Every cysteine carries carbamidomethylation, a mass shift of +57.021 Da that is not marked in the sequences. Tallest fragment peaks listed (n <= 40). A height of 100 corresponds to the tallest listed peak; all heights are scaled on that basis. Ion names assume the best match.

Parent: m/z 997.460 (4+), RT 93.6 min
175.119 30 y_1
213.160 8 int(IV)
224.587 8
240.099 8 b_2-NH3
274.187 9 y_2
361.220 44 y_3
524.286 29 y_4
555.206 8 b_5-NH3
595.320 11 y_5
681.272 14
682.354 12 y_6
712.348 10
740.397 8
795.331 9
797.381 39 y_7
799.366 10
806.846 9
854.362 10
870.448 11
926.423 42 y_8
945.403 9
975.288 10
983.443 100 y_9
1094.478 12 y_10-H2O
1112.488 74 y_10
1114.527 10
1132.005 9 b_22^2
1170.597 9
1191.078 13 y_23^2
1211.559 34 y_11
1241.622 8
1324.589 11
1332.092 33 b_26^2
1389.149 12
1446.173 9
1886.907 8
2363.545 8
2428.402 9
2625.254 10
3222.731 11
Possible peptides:
1. QQEGEASSQDM(ox)TAQVTSPSGKVEAAEIVEGEDSAYSVR (prob. 90%)
Modified residues: oxidation on M11; Molecular formula: C162H260N46O69S; Monoisotopic mass: 3985.7971 Da; Cleavages seen: 14 of 37; From protein: Filamin-C (FLNC, Q14315); Protein's organism: Homo sapiens; Order not fixed by the main ion series: Q1-V15, T16-V22, E23-E26

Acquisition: Source species: Homo sapiens. For digestion, trypsin was used. The method of fragmentation was HCD.